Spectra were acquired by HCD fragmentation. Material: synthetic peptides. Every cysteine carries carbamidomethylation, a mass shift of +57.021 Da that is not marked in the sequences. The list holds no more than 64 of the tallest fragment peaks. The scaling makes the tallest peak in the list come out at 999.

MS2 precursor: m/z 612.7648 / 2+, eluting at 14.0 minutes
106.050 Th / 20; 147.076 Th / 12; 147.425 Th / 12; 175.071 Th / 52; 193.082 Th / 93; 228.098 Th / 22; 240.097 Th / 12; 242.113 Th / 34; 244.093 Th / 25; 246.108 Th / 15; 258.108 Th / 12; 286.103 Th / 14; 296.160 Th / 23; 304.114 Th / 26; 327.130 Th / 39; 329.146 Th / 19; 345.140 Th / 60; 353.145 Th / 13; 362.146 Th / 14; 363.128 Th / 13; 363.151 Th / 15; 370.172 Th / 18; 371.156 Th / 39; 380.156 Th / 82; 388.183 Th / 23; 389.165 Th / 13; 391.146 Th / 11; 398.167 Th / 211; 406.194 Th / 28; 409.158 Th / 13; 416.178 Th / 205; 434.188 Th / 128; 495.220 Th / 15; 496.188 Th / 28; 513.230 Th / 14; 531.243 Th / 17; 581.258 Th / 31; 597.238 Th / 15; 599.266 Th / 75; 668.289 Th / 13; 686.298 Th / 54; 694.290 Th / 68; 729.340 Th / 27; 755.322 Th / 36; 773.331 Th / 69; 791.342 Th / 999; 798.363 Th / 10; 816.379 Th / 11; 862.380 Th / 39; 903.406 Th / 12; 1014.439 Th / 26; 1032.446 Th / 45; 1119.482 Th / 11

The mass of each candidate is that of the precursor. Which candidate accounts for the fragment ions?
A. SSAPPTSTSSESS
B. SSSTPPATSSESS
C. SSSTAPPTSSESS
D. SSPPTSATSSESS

It's C: SSSTAPPTSSESS. The number of matched b and y ions is 12 for A, 13 for B, 17 for C and 11 for D.

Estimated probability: 99%
Ions assigned:
- y1, 106.050
- y2, 193.082
- y4, 409.158
- y5, 496.188
- y6, 597.238
- y7, 694.290
- y8, 791.342
- y9, 862.380
- b2, 175.071
- b4, 363.151
- b5, 434.188
- b6, 531.243
- b8, 729.340
- b9, 816.379
- b10, 903.406
- b11, 1032.446
- b12, 1119.482
- y3-18, 304.114
- y4-18, 391.146
- y8-18, 773.331
- b3-18, 244.093
- b4-18, 345.140
- b5-18, 416.178
- b6-18, 513.230
- b9-18, 798.363
- b11-18, 1014.439
- a2, 147.076
- a5, 406.194
- int PPT, 296.160
- int PPTSSE, 599.266